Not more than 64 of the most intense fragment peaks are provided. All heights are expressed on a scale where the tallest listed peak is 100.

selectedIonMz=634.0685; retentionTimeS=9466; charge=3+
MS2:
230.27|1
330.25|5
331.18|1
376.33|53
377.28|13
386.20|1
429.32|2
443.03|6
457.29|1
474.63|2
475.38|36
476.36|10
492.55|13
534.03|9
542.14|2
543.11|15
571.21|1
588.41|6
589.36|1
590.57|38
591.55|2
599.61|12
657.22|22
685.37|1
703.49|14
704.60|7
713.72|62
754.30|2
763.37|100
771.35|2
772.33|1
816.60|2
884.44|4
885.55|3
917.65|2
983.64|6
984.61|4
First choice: [TMT6plex]-NVQSLLVTLDLVK[TMT6plex]
Estimated confidence: 0.99
Mods: a TMT 6/10/11-plex tag on the N-terminus and a TMT 6/10/11-plex tag on K13
Theoretical neutral mass: 1899.1810 Da
Precursor error: +1.4 ppm
Bonds covered: 8 of 12
Protein: Coiled-coil domain-containing protein 47 (PAPYR_8039, A0ABQ8UEV3)
Protein positions: 114-126
Taxon: Paratrimastix pyriformis
Fragment annotation: 376.33 is y1, 377.28 is y1 isotope, 443.03 is b6++, 475.38 is y2, 476.36 is y2 isotope, 492.55 is b7++, 534.03 is b8-H2O++, 543.11 is b8++, 588.41 is y3, 589.36 is y3 isotope, 590.57 is b9-H2O++, 599.61 is b9++, 657.22 is b10++ or y10-NH3++, 703.49 is y4, 713.72 is b11++, 763.37 is b12++, 771.35 is b5, 772.33 is b5 isotope, 816.60 is y5, 884.44 is b6, 917.65 is y6, 983.64 is b7, 984.61 is b7 isotope

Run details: Material from Paratrimastix pyriformis was analysed. Conditions of this sample: material: cells; tmt channels: differential centrifugation subcellular fractions (LOPIT). Enzymatic digestion was performed using trypsin. Note that the data were acquired on Orbitrap Fusion with CID fragmentation. Expect fragment mass errors of up to 0.5 m/z.